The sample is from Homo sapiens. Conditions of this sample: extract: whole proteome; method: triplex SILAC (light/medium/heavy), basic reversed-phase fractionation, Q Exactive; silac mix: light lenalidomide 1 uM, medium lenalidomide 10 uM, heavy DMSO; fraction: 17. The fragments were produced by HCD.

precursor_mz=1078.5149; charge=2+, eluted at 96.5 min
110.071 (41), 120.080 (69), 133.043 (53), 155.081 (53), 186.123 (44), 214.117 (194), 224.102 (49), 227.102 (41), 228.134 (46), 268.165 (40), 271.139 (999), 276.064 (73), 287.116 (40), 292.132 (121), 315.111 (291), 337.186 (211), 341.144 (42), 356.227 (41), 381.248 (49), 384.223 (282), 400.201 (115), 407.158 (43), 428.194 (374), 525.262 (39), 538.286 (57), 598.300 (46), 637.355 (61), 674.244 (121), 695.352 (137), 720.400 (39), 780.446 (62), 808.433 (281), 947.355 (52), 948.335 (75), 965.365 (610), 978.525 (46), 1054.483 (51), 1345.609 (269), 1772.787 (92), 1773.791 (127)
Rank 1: [Carbamyl]-GLGLPGC[Carbamidomethyl]IPGLLPENSMDC[Carbamidomethyl]I
Confidence: 90%
Alternative assignments: none found
Formula: C91H150N24O30S3
Precursor error: +1.9 ppm
Bond coverage: 7 of 19
Protein match: Histone chaperone ASF1B (ASF1B, Q9NVP2)
Protein positions: 183-202
Measured neutral mass: 2155.015 Da
Order taken from the database: G1-L2, P5-I8, P9-L12, P13-M17, C19-I20
Ions assigned:
133.043: C(cam) immonium
155.081: internal-PG
186.123: a2
214.117: b2
227.102: internal-PE
268.165: internal-GLP
271.139: b3
276.064: internal-DC[Carbamidomethyl]
292.132: y2
315.111: internal-PGC[Carbamidomethyl]
341.144: internal-PEN
356.227: a4
381.248: internal-LGLP
384.223: b4
407.158: y3
428.194: internal-LPGC[Carbamidomethyl]
674.244: internal-PENSMD
947.355: y8-18
948.335: y8-17
965.365: y8
1345.609: y12
1772.787: y16
1773.791: y16 isotope